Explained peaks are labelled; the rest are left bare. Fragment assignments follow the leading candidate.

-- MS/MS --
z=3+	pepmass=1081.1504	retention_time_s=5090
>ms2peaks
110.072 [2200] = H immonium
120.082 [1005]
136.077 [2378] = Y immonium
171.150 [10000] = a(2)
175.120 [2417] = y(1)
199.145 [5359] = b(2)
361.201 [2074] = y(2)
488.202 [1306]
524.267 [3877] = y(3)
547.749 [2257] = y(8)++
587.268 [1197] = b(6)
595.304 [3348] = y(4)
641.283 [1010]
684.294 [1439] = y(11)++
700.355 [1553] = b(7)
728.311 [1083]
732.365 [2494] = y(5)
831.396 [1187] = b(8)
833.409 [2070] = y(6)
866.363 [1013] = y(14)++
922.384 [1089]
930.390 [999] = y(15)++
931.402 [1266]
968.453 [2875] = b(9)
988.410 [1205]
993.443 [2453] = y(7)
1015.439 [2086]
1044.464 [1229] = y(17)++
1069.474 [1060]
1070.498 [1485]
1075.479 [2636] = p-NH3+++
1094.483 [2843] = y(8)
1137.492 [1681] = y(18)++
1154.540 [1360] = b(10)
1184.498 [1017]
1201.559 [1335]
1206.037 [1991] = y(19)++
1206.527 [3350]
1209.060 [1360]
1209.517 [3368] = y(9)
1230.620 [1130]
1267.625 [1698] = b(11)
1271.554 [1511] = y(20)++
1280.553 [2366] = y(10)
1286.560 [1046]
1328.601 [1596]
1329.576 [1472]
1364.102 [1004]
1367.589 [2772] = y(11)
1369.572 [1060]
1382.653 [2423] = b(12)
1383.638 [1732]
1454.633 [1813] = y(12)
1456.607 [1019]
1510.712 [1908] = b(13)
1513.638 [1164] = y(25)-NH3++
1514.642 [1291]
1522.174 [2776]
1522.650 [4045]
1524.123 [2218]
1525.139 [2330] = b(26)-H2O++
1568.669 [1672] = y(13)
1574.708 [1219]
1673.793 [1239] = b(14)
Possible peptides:
1) VVSDDALMHWLDQYNSSADTC[Carbamidomethyl]THAYWR	99%
Chemical formula: C141H201N39O46S2 | Precursor error: +8.2 ppm | Matched intensity: 68% | Bonds covered: 22 of 26 | Measured neutral mass: 3240.429 Da

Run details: Species sampled: Homo sapiens. The sample: extract: whole proteome; method: triplex SILAC (light/medium/heavy), basic reversed-phase fractionation, Q Exactive; silac mix: light DMSO, medium lenalidomide 1 uM, heavy lenalidomide 10 uM; fraction: 19. The proteins had been digested by trypsin. Precursor fragmentation: HCD.